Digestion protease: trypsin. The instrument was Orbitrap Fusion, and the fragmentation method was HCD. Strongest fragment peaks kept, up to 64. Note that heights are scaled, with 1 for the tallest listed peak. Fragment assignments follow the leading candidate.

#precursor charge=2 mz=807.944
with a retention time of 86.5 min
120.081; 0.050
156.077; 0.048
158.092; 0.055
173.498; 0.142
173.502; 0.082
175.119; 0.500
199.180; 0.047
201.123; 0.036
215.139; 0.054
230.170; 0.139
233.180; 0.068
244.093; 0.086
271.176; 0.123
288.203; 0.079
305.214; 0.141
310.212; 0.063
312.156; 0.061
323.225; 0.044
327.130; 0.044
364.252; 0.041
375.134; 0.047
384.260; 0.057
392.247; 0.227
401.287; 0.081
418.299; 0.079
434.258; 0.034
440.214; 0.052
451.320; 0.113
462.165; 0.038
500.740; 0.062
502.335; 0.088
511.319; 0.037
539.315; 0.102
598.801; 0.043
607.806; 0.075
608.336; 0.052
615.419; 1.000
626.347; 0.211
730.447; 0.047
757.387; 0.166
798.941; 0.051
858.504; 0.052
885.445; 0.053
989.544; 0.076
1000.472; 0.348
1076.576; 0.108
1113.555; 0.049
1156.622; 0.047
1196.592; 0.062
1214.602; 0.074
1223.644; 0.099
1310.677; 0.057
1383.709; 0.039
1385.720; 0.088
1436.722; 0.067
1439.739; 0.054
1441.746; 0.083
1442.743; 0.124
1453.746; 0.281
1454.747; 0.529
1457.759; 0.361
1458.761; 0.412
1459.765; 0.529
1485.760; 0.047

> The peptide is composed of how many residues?
It contains 11 residues.

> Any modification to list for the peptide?
Yes. Mods: a TMTpro tag on the N-terminus.

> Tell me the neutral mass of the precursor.
The neutral mass is 1613.873 Da, from (m/z − 1.00728) × 2.

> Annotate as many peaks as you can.
m/z 175.119: y1
m/z 288.203: y2
m/z 401.287: y3
m/z 502.335: y4
m/z 615.419: y5
m/z 730.447: y6
m/z 858.504: y7
m/z 989.544: y8
m/z 1076.576: y9
m/z 1223.644: y10
m/z 392.247: b1
m/z 539.315: b2
m/z 626.347: b3
m/z 757.387: b4
m/z 885.445: b5
m/z 1000.472: b6
m/z 1113.555: b7
m/z 1214.602: b8
m/z 158.092: y1-NH3
m/z 271.176: y2-NH3
m/z 384.260: y3-NH3
m/z 608.336: b3-H2O
m/z 1196.592: b8-H2O
m/z 364.252: a1
m/z 511.319: a2
m/z 798.941: p-H2O^2
m/z 215.139: int(LT)
m/z 244.093: int(QD)
m/z 375.134: int(MQD)
m/z 462.165: int(SMQD)
m/z 120.081: imm. F
m/z 305.214: cleaved tag

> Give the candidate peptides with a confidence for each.
(tmtpro)-SFSMQDLTLIR
Match confidence: 99%

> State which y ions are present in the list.
y1, y2, y3, y4, y5, y6, y7, y8, y9 and y10.

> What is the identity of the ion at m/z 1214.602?
The ion b8 gives the peak at m/z 1214.602; it corresponds to the first 8 residues (SFSMQDLT), charge 1+.

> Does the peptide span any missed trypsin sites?
Zero.

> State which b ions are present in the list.
b1, b2, b3, b4, b5, b6, b7 and b8.